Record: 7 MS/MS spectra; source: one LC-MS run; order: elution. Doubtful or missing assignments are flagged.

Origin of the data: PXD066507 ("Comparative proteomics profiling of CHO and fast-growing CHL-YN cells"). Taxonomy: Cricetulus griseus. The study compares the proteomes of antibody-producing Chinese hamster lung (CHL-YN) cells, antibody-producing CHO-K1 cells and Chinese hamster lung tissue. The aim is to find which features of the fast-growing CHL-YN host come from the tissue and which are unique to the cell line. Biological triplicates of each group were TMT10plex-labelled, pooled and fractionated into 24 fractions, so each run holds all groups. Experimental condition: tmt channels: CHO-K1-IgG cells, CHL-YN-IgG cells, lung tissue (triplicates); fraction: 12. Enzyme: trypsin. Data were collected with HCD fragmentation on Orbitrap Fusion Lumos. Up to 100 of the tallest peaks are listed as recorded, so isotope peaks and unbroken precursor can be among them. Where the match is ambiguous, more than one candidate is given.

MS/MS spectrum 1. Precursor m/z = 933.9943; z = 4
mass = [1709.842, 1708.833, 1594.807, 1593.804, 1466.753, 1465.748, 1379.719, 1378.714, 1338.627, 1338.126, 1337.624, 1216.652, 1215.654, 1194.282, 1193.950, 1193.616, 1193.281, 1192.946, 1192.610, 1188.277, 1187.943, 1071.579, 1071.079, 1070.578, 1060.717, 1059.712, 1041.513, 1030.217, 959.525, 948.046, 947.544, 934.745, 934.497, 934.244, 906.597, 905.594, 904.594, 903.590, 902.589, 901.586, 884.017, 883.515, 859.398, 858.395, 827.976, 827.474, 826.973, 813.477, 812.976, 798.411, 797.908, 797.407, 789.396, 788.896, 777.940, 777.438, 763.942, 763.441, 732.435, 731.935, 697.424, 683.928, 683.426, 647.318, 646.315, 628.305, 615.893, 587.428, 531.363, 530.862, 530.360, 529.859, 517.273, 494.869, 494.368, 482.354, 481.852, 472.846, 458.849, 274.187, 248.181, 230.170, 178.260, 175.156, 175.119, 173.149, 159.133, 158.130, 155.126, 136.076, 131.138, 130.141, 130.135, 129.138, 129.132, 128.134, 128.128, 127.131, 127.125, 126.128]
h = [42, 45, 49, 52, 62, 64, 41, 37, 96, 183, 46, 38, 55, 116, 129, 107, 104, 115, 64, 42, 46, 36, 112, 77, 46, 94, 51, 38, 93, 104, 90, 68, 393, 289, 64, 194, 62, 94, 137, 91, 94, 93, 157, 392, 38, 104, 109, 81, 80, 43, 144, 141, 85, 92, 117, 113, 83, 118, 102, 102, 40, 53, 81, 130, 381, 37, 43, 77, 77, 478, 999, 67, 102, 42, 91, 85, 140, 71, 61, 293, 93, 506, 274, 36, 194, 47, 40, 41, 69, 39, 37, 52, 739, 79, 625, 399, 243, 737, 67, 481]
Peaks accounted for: [(126.128, "reporter ion"), (127.125, "reporter ion"), (127.131, "reporter ion"), (128.128, "reporter ion"), (128.134, "reporter ion"), (129.132, "reporter ion"), (129.138, "reporter ion"), (130.135, "reporter ion"), (130.141, "reporter ion"), (131.138, "reporter ion"), (136.076, "immonium Y"), (175.119, "y(1)"), (230.170, "tag ion"), (274.187, "y(2)"), (472.846, "b(2)²⁺"), (517.273, "y(4)"), (530.360, "b(3)²⁺"), (530.862, "b(3)²⁺ 13C"), (531.363, "b(3)²⁺ 13C2"), (587.428, "b(1)"), (615.893, "b(5)²⁺"), (628.305, "y(5)-H2O"), (646.315, "y(5)"), (647.318, "y(5) 13C"), (697.424, "b(6)²⁺"), (777.438, "b(7)²⁺"), (777.940, "b(7)²⁺ 13C"), (788.896, "y(11)-NH3²⁺"), (789.396, "y(11)-NH3²⁺ 13C"), (797.407, "y(11)²⁺"), (797.908, "y(11)²⁺ 13C"), (798.411, "y(11)²⁺ 13C2"), (826.973, "b(8)²⁺"), (827.474, "b(8)²⁺ 13C"), (827.976, "b(8)²⁺ 13C2"), (858.395, "y(7)"), (859.398, "y(7) 13C"), (883.515, "b(9)²⁺"), (884.017, "b(9)²⁺ 13C"), (947.544, "b(10)²⁺"), (948.046, "b(10)²⁺ 13C"), (1059.712, "b(3)"), (1060.717, "b(3) 13C"), (1070.578, "b(12)²⁺"), (1071.079, "b(12)²⁺ 13C"), (1071.579, "b(12)²⁺ 13C2"), (1215.654, "y(8)"), (1216.652, "y(8) 13C"), (1337.624, "y(20)²⁺"), (1378.714, "y(9)"), (1379.719, "y(9) 13C"), (1465.748, "y(10)"), (1466.753, "y(10) 13C"), (1593.804, "y(11)"), (1594.807, "y(11) 13C"), (1708.833, "y(12)"), (1709.842, "y(12) 13C")]
Proposed peptide: [TMT6plex]-K[TMT6plex]K[TMT6plex]N[Deamidated]GNYC[Carbamidomethyl]VLQMDQSYK[TMT6plex]PDENEVR [firm]
Mods: a TMT 6/10/11-plex tag on the N-terminus, a TMT 6/10/11-plex tag on K1, a TMT 6/10/11-plex tag on K2, deamidation on N3, carbamidomethylation on C7 and a TMT 6/10/11-plex tag on K16
Molecular formula: C150[13C]16H266N38[15N]4O50S2
Cleavages seen: 19 of 22

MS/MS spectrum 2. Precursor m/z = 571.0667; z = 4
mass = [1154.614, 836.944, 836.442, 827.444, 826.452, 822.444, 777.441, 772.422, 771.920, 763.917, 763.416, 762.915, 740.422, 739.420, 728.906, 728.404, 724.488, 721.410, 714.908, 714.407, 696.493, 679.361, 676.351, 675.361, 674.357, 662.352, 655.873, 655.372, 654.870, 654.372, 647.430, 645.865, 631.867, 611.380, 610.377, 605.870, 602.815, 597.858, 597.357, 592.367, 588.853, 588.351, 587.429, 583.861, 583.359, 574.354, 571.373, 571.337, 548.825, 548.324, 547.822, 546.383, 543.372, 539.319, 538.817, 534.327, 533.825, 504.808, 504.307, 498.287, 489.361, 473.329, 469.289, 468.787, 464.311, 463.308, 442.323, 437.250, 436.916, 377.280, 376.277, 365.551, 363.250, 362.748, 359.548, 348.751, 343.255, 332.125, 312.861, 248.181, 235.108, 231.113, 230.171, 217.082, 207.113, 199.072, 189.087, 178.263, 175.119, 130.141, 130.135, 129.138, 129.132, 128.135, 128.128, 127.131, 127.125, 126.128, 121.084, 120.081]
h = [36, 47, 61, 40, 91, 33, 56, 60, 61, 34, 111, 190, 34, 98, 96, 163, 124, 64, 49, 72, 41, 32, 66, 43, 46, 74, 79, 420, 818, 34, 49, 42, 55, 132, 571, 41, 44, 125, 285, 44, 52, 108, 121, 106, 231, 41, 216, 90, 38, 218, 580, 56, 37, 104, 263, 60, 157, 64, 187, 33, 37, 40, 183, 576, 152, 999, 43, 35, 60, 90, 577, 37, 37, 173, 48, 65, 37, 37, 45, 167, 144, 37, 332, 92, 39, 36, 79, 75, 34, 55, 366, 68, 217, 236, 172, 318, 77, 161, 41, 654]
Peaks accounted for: [(120.081, "immonium F"), (121.084, "immonium F 13C"), (126.128, "reporter ion"), (127.125, "reporter ion"), (127.131, "reporter ion"), (128.128, "reporter ion"), (128.135, "reporter ion"), (129.132, "reporter ion"), (129.138, "reporter ion"), (130.135, "reporter ion"), (130.141, "reporter ion"), (189.087, "internal-SE-CO"), (199.072, "internal-SE-H2O"), (207.113, "internal-FS-CO"), (217.082, "internal-SE"), (230.171, "tag ion"), (235.108, "internal-FS"), (312.861, "b(4)³⁺"), (362.748, "b(2)²⁺"), (363.250, "b(2)²⁺ 13C"), (365.551, "b(6)³⁺"), (376.277, "y(1)"), (377.280, "y(1) 13C"), (436.916, "b(8)³⁺"), (437.250, "b(8)³⁺ 13C"), (463.308, "y(2)"), (464.311, "y(2) 13C"), (468.787, "b(4)²⁺"), (469.289, "b(4)²⁺ 13C"), (504.307, "b(5)²⁺"), (504.808, "b(5)²⁺ 13C"), (538.817, "b(6)-H2O²⁺"), (539.319, "b(6)-H2O²⁺ 13C"), (547.822, "b(6)²⁺"), (548.324, "b(6)²⁺ 13C"), (548.825, "b(6)²⁺ 13C2"), (587.429, "b(1)"), (588.351, "b(7)-H2O²⁺"), (588.853, "b(7)-H2O²⁺ 13C"), (592.367, "y(3)-H2O"), (597.357, "b(7)²⁺"), (597.858, "b(7)²⁺ 13C"), (610.377, "y(3)"), (611.380, "y(3) 13C"), (645.865, "b(8)-H2O²⁺"), (654.870, "b(8)²⁺"), (655.372, "b(8)²⁺ 13C"), (655.873, "b(8)²⁺ 13C2"), (696.493, "a(2)"), (721.410, "y(4)-H2O"), (724.488, "b(2)"), (728.404, "b(9)²⁺"), (728.906, "b(9)²⁺ 13C"), (739.420, "y(4)"), (740.422, "y(4) 13C"), (762.915, "b(10)-H2O²⁺"), (763.416, "b(10)-H2O²⁺ 13C"), (763.917, "b(10)-H2O²⁺ 13C2"), (771.920, "b(10)²⁺"), (772.422, "b(10)²⁺ 13C"), (826.452, "y(5)"), (827.444, "b(11)-H2O²⁺"), (836.442, "b(11)²⁺"), (836.944, "b(11)²⁺ 13C")]
Proposed peptide: [TMT6plex]-K[TMT6plex]HPDASVN[Deamidated]FSEFSK[TMT6plex] [firm]
Mods: a TMT 6/10/11-plex tag on the N-terminus, a TMT 6/10/11-plex tag on K1, deamidation on N8 and a TMT 6/10/11-plex tag on K14
Molecular formula: C95[13C]12H164N21[15N]3O30
Cleavages seen: 12 of 13

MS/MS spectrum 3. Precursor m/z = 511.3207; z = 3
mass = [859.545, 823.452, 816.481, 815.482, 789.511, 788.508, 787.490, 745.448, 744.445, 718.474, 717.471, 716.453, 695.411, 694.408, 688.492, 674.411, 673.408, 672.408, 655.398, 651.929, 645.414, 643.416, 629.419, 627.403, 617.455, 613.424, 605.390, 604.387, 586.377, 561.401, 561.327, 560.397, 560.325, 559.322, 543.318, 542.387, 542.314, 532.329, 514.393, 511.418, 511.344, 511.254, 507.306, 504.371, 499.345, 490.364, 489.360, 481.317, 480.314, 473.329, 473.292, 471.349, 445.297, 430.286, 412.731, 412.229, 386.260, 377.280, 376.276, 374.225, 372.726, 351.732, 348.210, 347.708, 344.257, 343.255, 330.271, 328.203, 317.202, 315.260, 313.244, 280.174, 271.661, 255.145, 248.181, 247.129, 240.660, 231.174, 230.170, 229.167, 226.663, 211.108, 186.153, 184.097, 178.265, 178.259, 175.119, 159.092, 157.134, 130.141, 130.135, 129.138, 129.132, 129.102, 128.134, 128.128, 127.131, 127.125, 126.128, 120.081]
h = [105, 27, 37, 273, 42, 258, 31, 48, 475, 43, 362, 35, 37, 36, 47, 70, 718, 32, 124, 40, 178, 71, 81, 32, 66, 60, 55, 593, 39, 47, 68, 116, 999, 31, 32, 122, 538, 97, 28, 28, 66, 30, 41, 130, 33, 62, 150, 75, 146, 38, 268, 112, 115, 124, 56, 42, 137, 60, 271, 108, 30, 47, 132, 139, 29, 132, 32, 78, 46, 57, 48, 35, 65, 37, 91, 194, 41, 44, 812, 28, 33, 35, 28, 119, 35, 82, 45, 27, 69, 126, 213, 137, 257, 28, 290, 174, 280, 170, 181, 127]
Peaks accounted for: [(126.128, "reporter ion"), (127.125, "reporter ion"), (127.131, "reporter ion"), (128.128, "reporter ion"), (128.134, "reporter ion"), (129.132, "reporter ion"), (129.138, "reporter ion"), (130.135, "reporter ion"), (130.141, "reporter ion"), (230.170, "tag ion"), (231.174, "tag ion 13C"), (317.202, "b(1)"), (374.225, "b(2)"), (376.276, "y(1)"), (377.280, "y(1) 13C"), (445.297, "a(3)"), (473.292, "b(3)"), (532.329, "a(4)"), (542.314, "b(4)-H2O"), (543.318, "b(4)-H2O 13C"), (560.325, "b(4)"), (561.327, "b(4) 13C"), (586.377, "y(2)-H2O"), (604.387, "y(2)"), (605.390, "y(2) 13C"), (645.414, "a(5)"), (655.398, "b(5)-H2O"), (673.408, "b(5)"), (674.411, "b(5) 13C"), (716.453, "a(6)"), (717.471, "y(3)"), (718.474, "y(3) 13C"), (744.445, "b(6)"), (745.448, "b(6) 13C"), (787.490, "a(7)"), (788.508, "y(4)"), (789.511, "y(4) 13C"), (815.482, "b(7)"), (816.481, "b(7) 13C"), (859.545, "y(5)")]
Proposed peptide: [TMT6plex]-SGVSLAALK[Succinyl]K[TMT6plex] [good]
Mods: a TMT 6/10/11-plex tag on the N-terminus, succinylation on K9 and a TMT 6/10/11-plex tag on K10
Molecular formula: C63[13C]8H124N14[15N]2O20
Cleavages seen: 9 of 9

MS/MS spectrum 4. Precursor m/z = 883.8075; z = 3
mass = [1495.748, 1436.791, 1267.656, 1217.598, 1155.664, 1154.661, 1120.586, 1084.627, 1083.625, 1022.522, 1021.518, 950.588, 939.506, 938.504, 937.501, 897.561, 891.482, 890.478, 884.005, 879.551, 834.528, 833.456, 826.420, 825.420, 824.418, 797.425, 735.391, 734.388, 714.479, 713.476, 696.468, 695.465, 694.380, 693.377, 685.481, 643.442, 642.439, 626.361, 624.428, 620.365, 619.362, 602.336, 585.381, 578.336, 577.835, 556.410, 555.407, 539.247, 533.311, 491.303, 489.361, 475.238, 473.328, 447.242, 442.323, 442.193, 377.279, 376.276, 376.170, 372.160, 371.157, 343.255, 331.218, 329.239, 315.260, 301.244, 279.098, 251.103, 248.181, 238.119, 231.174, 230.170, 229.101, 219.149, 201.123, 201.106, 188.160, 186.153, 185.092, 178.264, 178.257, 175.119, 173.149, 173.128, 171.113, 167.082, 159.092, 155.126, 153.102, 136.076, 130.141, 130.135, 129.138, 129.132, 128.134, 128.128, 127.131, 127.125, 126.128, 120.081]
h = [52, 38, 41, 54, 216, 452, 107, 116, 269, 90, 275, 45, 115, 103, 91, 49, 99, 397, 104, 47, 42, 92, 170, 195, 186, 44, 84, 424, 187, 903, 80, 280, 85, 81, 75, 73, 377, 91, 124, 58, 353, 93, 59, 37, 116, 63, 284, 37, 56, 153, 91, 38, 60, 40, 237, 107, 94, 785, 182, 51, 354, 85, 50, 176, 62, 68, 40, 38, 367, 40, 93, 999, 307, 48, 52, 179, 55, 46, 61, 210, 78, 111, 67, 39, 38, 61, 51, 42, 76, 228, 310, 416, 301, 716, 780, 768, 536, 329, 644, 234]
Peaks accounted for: [(120.081, "immonium F"), (126.128, "reporter ion"), (127.125, "reporter ion"), (127.131, "reporter ion"), (128.128, "reporter ion"), (128.134, "reporter ion"), (129.132, "reporter ion"), (129.138, "reporter ion"), (130.135, "reporter ion"), (130.141, "reporter ion"), (167.082, "internal-PS-H2O"), (173.128, "internal-IS-CO"), (185.092, "internal-PS"), (201.106, "internal-PM-CO"), (201.123, "internal-IS"), (229.101, "internal-PM"), (230.170, "tag ion"), (231.174, "tag ion 13C"), (301.244, "a(1)"), (329.239, "b(1)"), (371.157, "internal-PSAD"), (372.160, "internal-PSAD 13C"), (376.170, "internal-PMF"), (376.276, "y(1)"), (377.279, "y(1) 13C"), (442.193, "internal-PSADA"), (442.323, "b(2)"), (475.238, "internal-PMFV"), (491.303, "y(2)"), (539.247, "internal-PSADAP"), (555.407, "b(3)"), (556.410, "b(3) 13C"), (602.336, "y(3)-NH3"), (619.362, "y(3)"), (620.365, "y(3) 13C"), (624.428, "b(4)-H2O"), (642.439, "b(4)"), (643.442, "b(4) 13C"), (685.481, "a(5)"), (695.465, "b(5)-H2O"), (696.468, "b(5)-H2O 13C"), (713.476, "b(5)"), (714.479, "b(5) 13C"), (734.388, "y(4)"), (735.391, "y(4) 13C"), (833.456, "y(5)"), (879.551, "b(7)-H2O"), (890.478, "y(6)"), (891.482, "y(6) 13C"), (897.561, "b(7)"), (950.588, "b(8)-H2O"), (1021.518, "y(7)"), (1022.522, "y(7) 13C"), (1083.625, "b(9)"), (1084.627, "b(9) 13C"), (1120.586, "y(8)"), (1154.661, "b(10)"), (1155.664, "b(10) 13C"), (1267.656, "y(9)"), (1495.748, "y(11)")]
Proposed peptide: [TMT6plex]-VIISAPSADAPMFVMGVN[Deamidated]QDK[TMT6plex] [firm]
Mods: a TMT 6/10/11-plex tag on the N-terminus, deamidation on N18 and a TMT 6/10/11-plex tag on K21
Molecular formula: C112[13C]8H195N25[15N]2O35S2
Cleavages seen: 17 of 20

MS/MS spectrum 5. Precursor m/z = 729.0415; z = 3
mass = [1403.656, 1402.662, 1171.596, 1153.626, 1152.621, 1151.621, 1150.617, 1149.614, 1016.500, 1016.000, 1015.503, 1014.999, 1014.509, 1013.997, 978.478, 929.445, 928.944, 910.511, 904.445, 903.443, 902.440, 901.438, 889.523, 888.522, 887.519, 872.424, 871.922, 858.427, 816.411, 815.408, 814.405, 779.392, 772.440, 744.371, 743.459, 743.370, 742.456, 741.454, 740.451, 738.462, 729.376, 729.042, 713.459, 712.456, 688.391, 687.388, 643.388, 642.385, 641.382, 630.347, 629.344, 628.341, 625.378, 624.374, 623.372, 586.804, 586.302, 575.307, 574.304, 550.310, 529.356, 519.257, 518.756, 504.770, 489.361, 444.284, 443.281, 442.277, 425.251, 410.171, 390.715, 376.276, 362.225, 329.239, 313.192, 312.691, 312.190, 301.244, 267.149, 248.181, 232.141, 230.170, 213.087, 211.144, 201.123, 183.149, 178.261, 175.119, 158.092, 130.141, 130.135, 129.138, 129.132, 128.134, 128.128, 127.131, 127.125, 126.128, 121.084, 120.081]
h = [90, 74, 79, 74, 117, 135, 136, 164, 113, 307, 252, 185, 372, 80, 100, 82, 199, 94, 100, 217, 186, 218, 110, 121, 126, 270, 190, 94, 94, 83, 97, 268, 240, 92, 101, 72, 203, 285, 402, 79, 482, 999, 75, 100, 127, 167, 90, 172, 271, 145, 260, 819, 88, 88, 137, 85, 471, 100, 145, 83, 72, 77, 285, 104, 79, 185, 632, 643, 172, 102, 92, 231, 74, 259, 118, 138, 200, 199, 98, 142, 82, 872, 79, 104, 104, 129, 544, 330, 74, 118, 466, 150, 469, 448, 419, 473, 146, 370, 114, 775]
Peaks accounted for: [(120.081, "immonium F"), (121.084, "immonium F 13C"), (126.128, "reporter ion"), (127.125, "reporter ion"), (127.131, "reporter ion"), (128.128, "reporter ion"), (128.134, "reporter ion"), (129.132, "reporter ion"), (129.138, "reporter ion"), (130.135, "reporter ion"), (130.141, "reporter ion"), (158.092, "y(1)-NH3"), (175.119, "y(1)"), (183.149, "internal-PL-CO"), (201.123, "internal-TV"), (211.144, "internal-PL"), (230.170, "tag ion"), (232.141, "y(2)"), (301.244, "a(1)"), (329.239, "b(1)"), (425.251, "y(4)-NH3"), (442.277, "y(4)"), (623.372, "b(4)-H2O"), (624.374, "b(4)-H2O 13C"), (628.341, "y(6)"), (629.344, "y(6) 13C"), (630.347, "y(6) 13C2"), (641.382, "b(4)"), (642.385, "b(4) 13C"), (643.388, "b(4) 13C2"), (712.456, "a(5)"), (713.459, "a(5) 13C"), (729.042, "parent³⁺"), (729.376, "parent³⁺ 13C"), (740.451, "b(5)"), (741.454, "b(5) 13C"), (742.456, "b(5) 13C2"), (743.370, "y(7)"), (743.459, "b(5) 13C3"), (814.405, "y(8)"), (815.408, "y(8) 13C"), (871.922, "y(16)²⁺"), (872.424, "y(16)²⁺ 13C"), (887.519, "b(6)"), (888.522, "b(6) 13C"), (889.523, "b(6) 13C2"), (901.438, "y(9)"), (902.440, "y(9) 13C"), (928.944, "y(17)²⁺"), (929.445, "y(17)²⁺ 13C"), (1171.596, "b(8)")]
Proposed peptide: [TMT6plex]-VNPTVFFDISADGEPLGR, carrying a sodium ion in place of a proton (+21.982 Da) at an undetermined site [good]

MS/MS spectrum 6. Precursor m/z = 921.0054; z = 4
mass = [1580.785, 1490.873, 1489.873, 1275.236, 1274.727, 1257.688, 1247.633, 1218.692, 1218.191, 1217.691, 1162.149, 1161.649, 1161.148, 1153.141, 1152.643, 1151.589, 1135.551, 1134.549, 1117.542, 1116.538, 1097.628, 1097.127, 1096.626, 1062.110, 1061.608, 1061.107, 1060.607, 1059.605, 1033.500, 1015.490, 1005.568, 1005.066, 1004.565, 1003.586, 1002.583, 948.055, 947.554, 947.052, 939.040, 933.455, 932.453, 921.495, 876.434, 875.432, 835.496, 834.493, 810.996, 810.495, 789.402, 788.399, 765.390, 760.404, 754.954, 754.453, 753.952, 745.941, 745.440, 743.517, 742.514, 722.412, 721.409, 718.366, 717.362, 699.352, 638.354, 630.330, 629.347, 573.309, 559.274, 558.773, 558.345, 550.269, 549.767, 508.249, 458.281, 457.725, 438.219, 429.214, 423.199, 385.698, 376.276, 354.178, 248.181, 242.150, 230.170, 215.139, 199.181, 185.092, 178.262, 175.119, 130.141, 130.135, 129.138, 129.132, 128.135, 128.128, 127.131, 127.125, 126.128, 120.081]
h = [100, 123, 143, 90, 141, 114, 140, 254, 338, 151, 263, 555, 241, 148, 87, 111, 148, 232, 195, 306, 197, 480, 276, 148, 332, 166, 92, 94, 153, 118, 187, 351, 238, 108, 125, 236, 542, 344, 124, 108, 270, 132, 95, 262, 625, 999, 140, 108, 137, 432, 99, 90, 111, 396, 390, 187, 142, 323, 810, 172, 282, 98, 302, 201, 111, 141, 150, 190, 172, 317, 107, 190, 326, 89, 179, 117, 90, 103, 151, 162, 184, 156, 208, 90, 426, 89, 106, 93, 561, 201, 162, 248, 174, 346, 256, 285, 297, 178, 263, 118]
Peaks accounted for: [(126.128, "reporter ion"), (127.125, "reporter ion"), (127.131, "reporter ion"), (128.128, "reporter ion"), (128.135, "reporter ion"), (129.132, "reporter ion"), (129.138, "reporter ion"), (130.135, "reporter ion"), (130.141, "reporter ion"), (175.119, "y(1)"), (215.139, "internal-TL"), (230.170, "tag ion"), (385.698, "b(5)-H2O²⁺"), (429.214, "b(6)-H2O²⁺"), (438.219, "b(6)²⁺"), (457.725, "b(7)-H2O²⁺"), (458.281, "b(1)"), (508.249, "b(8)-H2O²⁺"), (558.773, "b(9)-H2O²⁺"), (559.274, "b(9)-H2O²⁺ 13C"), (573.309, "b(2)"), (630.330, "b(3)"), (699.352, "b(4)-H2O"), (717.362, "b(4)"), (718.366, "b(4) 13C"), (742.514, "y(4)"), (743.517, "y(4) 13C"), (745.440, "y(11)-NH3²⁺"), (745.941, "y(11)-NH3²⁺ 13C"), (753.952, "y(11)²⁺"), (754.453, "y(11)²⁺ 13C"), (754.954, "y(11)²⁺ 13C2"), (760.404, "a(5)"), (788.399, "b(5)"), (789.402, "b(5) 13C"), (810.495, "y(12)²⁺"), (810.996, "y(12)²⁺ 13C"), (875.432, "b(6)"), (876.434, "b(6) 13C"), (932.453, "b(7)"), (933.455, "b(7) 13C"), (947.052, "y(14)²⁺"), (947.554, "y(14)²⁺ 13C"), (948.055, "y(14)²⁺ 13C2"), (1004.565, "y(15)²⁺"), (1005.066, "y(15)²⁺ 13C"), (1005.568, "y(15)²⁺ 13C2"), (1015.490, "b(8)-H2O"), (1033.500, "b(8)"), (1061.107, "y(16)²⁺"), (1061.608, "y(16)²⁺ 13C"), (1062.110, "y(16)²⁺ 13C2"), (1096.626, "y(17)²⁺"), (1097.127, "y(17)²⁺ 13C"), (1097.628, "y(17)²⁺ 13C2"), (1116.538, "b(9)-H2O"), (1117.542, "b(9)-H2O 13C"), (1134.549, "b(9)"), (1135.551, "b(9) 13C"), (1152.643, "y(18)-NH3²⁺"), (1153.141, "y(18)-NH3²⁺ 13C"), (1161.148, "y(18)²⁺"), (1161.649, "y(18)²⁺ 13C"), (1162.149, "y(18)²⁺ 13C2"), (1217.691, "y(19)²⁺"), (1218.191, "y(19)²⁺ 13C"), (1218.692, "y(19)²⁺ 13C2"), (1247.633, "b(10)"), (1489.873, "y(11)-NH3"), (1490.873, "y(11)-NH3 13C")]
Proposed peptide: [TMT6plex]-K[Succinyl]DGSASGTTLLEALDC[Carbamidomethyl]ILPPTRPTDK[TMT6plex]PLR [good]
Mods: a TMT 6/10/11-plex tag on the N-terminus, succinylation on K1, carbamidomethylation on C16 and a TMT 6/10/11-plex tag on K26
Molecular formula: C154[13C]8H272N40[15N]2O52S
Cleavages seen: 19 of 28

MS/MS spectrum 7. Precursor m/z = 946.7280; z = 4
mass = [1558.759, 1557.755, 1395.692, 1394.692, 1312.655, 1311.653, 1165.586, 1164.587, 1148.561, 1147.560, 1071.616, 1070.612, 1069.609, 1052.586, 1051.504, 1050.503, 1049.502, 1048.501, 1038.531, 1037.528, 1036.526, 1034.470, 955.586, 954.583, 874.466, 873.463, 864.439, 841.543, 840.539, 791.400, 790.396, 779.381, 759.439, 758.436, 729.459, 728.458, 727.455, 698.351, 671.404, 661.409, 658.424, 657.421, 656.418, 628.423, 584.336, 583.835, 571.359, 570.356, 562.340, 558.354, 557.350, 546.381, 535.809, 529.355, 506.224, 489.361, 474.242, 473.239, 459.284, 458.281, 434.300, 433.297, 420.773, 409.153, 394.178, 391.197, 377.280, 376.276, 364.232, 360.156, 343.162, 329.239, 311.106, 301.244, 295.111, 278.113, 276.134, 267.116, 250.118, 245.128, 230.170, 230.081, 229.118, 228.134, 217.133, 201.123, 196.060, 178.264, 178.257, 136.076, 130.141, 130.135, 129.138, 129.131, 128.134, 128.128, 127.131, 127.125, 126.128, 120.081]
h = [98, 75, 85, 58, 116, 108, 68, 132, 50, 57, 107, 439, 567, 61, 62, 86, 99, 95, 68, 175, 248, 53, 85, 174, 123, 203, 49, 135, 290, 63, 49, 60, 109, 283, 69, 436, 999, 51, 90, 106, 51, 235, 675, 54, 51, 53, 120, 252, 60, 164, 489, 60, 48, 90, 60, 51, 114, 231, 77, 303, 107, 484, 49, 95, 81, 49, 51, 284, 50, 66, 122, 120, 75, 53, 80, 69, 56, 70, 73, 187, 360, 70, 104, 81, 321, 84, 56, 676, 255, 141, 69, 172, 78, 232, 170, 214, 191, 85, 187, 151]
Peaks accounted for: [(120.081, "immonium F"), (126.128, "reporter ion"), (127.125, "reporter ion"), (127.131, "reporter ion"), (128.128, "reporter ion"), (128.134, "reporter ion"), (129.131, "reporter ion"), (129.138, "reporter ion"), (130.135, "reporter ion"), (130.141, "reporter ion"), (136.076, "immonium Y"), (201.123, "internal-EV-CO"), (217.133, "internal-PF-CO"), (228.134, "internal-IN"), (229.118, "internal-EV"), (230.170, "tag ion"), (245.128, "internal-PF"), (250.118, "internal-NY-CO"), (267.116, "internal-YM-CO"), (276.134, "internal-FQ"), (278.113, "internal-NY"), (295.111, "internal-YM"), (301.244, "a(1)"), (311.106, "internal-YM[Oxidation]"), (329.239, "b(1)"), (343.162, "internal-IND"), (360.156, "internal-DPF"), (376.276, "y(1)"), (377.280, "y(1) 13C"), (391.197, "internal-LNY"), (394.178, "internal-VYM"), (433.297, "y(2)"), (434.300, "y(2) 13C"), (458.281, "b(2)"), (459.284, "b(2) 13C"), (473.239, "internal-DPFI"), (474.242, "internal-DPFI 13C"), (506.224, "internal-DLNY"), (529.355, "a(3)"), (557.350, "b(3)"), (558.354, "b(3) 13C"), (570.356, "y(3)"), (571.359, "y(3) 13C"), (628.423, "a(4)"), (656.418, "b(4)"), (657.421, "b(4) 13C"), (658.424, "b(4) 13C2"), (671.404, "y(4)"), (727.455, "b(5)"), (728.458, "b(5) 13C"), (729.459, "b(5) 13C2"), (758.436, "y(5)"), (759.439, "y(5) 13C"), (840.539, "b(6)"), (841.543, "b(6) 13C"), (873.463, "y(6)"), (874.466, "y(6) 13C"), (954.583, "b(7)"), (955.586, "b(7) 13C"), (1036.526, "y(7)"), (1037.528, "y(7) 13C"), (1038.531, "y(7) 13C2"), (1052.586, "b(8)-NH3"), (1069.609, "b(8)"), (1070.612, "b(8) 13C"), (1071.616, "b(8) 13C2"), (1147.560, "y(8)-NH3"), (1148.561, "y(8)-NH3 13C"), (1164.587, "y(8)"), (1165.586, "y(8) 13C"), (1311.653, "y(9)"), (1312.655, "y(9) 13C")]
Proposed peptide: [TMT6plex]-VEVVAINDPFIDLNYM[Oxidation]VYMFQYDSTHGK[TMT6plex] picked at isotope +1 [tentative] or [TMT6plex]-VEVVAINDPFIDLNYMVYM[Oxidation]FQYDSTHGK[TMT6plex] picked at isotope +1 [speculative]